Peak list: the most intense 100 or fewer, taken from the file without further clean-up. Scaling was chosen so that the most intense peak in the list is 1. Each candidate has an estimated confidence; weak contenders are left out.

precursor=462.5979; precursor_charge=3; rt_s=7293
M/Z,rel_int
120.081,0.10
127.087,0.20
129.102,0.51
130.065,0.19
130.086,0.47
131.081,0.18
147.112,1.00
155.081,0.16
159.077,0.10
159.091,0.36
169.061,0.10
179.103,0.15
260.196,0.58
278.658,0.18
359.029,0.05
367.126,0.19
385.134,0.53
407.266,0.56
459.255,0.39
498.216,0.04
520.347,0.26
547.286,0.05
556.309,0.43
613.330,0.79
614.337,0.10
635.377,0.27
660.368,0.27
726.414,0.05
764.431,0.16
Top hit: GKDFVLIGPPGTGK [90%]
PTMs: none | Theoretical neutral mass: 1384.7715 Da | Mass error: +0.3 ppm | Share of listed intensity explained: 59% | Bond coverage: 6 of 13 | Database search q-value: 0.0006 | Protein match: DNA helicase-related protein (PP_3691, Q88GN0) | Protein's organism: Pseudomonas putida | Measured neutral mass: 1384.772 Da | Order not fixed by the main ion series: G1-V5, P10-G13
Peak identities: 147.112 [y1] | 459.255 [y5] | 556.309 [y6] | 278.658 [y6++] | 613.330 [y7] | 726.414 [y8] | 547.286 [b5] | 660.368 [b6] | 129.102 [y1-H2O] | 130.086 [y1-NH3] | 127.087 [internal GP-CO] | 131.081 [internal GT-CO] | 155.081 [internal GP] | 159.077 [internal GT] | 120.081 [immonium F] | 614.337 [y7 isotope]

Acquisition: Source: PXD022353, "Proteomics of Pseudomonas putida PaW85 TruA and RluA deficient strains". The analysed material came from Pseudomonas putida KT2440. Experimental condition: strain: PaW85 (KT2440 isogenic); material: whole cells; genotype: truA deletion; medium: M9 glucose + casamino acids; time: mid-log phase. The digest was prepared with trypsin. Recorded on LTQ Orbitrap XL.